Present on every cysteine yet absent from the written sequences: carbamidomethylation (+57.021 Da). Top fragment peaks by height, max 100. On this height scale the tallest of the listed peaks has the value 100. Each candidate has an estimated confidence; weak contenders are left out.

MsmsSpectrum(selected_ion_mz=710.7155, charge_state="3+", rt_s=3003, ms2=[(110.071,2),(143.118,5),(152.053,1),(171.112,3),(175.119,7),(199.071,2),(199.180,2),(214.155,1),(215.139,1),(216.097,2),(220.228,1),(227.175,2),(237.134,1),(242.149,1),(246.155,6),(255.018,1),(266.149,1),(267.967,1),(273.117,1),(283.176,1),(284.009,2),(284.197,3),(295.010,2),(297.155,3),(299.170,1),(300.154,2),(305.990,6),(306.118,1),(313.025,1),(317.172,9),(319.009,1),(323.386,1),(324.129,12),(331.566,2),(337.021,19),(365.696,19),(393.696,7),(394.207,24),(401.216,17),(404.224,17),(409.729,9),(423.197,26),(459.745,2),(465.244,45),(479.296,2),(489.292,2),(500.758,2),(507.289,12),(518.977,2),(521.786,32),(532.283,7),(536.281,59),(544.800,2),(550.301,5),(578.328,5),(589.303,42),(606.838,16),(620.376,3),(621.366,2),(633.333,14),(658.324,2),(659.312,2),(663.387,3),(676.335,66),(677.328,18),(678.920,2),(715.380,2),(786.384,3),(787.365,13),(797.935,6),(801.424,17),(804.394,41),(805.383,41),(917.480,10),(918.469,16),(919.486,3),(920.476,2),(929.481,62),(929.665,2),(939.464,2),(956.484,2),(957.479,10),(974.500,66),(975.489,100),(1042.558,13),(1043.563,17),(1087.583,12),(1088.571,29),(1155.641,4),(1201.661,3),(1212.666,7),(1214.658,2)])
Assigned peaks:
175.12	y1 +R
246.16	y2 +A
404.22	y4 +GT
532.28	y5 +Q
589.30	y6 +G
676.34	y7 +S
804.39	y8 +Q
917.48	y9 +I
974.50	y10 +G
1087.58	y11 +L
324.13	b3 +DAH
423.20	b4 +V
536.28	b5 +L
633.33	b6 +P
317.17	b6^2+
365.70	b7^2+ +P
801.42	b8 +A
401.22	b8^2+
929.48	b9 +Q
465.24	b9^2+
1042.56	b10 +I
521.79	b10^2+
1155.64	b11 +L
578.33	b11^2+
1212.67	b12 +G
606.84	b12^2+
663.39	b13^2+ +I
658.32	y7-H2O
659.31	y7-NH3
786.38	y8-H2O
787.37	y8-NH3
393.70	y8-H2O^2+
956.48	y10-H2O
957.48	y10-NH3
306.12	b3-H2O
143.12	internal LG-CO
171.11	internal LG
199.18	internal IL-CO
214.16	internal QI-CO
216.10	internal QS
227.18	internal IL
237.13	internal HV
242.15	internal QI
266.15	internal PPA
273.12	internal QSG
284.20	internal ILG
297.16	internal PAQ
299.17	internal GIQ
394.21	internal PPAQ
507.29	internal PPAQI
620.38	internal PPAQIL
110.07	imm. H
1043.56	b10 iso1
Shortlist:
  DAHVLPPAQILGIQSGQGTAR selected as M+1 (probable, 90%)
Mods: none; Bond coverage: 17 of 20; Species: Homo sapiens; Stretches of unproven order: D1-H3, G18-T19

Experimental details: The analysed material came from Homo sapiens. Digest: trypsin. Note that fragmentation was by HCD.